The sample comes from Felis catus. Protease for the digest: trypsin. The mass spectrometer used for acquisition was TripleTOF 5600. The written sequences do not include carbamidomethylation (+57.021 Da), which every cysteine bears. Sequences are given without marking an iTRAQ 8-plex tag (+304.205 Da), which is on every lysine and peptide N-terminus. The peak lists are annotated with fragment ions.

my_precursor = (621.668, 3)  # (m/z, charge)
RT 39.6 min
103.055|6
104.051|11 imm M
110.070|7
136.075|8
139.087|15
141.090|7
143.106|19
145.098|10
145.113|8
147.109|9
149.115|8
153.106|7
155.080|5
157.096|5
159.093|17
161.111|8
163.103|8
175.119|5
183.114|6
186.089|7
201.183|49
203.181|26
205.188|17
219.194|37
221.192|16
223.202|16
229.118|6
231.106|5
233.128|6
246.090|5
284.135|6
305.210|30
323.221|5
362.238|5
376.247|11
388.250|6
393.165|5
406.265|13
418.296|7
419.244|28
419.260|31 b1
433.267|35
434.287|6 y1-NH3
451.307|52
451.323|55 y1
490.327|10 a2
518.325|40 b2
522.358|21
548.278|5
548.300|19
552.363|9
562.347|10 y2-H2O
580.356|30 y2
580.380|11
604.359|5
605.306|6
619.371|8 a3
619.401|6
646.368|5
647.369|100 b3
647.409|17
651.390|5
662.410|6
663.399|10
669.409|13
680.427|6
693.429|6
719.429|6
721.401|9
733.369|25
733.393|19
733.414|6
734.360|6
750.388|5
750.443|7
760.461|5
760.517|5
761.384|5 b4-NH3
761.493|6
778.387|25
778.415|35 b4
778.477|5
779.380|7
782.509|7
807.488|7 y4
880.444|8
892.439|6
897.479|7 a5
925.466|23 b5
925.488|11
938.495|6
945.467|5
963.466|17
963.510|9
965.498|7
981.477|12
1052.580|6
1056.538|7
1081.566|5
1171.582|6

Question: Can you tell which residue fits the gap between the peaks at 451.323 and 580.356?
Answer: The residue matching the gap of 129.033 is glutamate (E), residue mass 129.043.

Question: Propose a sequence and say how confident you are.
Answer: NVEMFMNIEK, 0.99

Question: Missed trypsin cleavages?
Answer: It has none.